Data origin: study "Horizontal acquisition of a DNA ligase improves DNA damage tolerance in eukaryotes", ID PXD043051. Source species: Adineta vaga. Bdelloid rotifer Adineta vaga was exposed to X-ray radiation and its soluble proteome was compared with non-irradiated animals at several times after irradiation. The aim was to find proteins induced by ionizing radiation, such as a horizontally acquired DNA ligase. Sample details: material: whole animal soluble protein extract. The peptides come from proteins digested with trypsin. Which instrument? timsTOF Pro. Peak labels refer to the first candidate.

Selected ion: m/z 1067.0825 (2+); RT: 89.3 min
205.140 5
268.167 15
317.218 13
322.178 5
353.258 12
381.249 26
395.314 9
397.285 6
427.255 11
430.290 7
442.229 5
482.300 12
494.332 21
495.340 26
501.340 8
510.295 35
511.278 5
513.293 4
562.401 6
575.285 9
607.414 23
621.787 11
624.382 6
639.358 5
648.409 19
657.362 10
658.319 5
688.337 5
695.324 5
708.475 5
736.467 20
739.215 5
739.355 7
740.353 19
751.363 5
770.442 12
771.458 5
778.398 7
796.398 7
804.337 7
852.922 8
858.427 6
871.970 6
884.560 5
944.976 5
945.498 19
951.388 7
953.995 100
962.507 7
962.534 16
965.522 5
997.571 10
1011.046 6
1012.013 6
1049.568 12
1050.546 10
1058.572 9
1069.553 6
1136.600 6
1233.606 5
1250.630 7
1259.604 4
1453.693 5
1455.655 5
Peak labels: no ion series assigned
Peptide candidates: no peptide assigned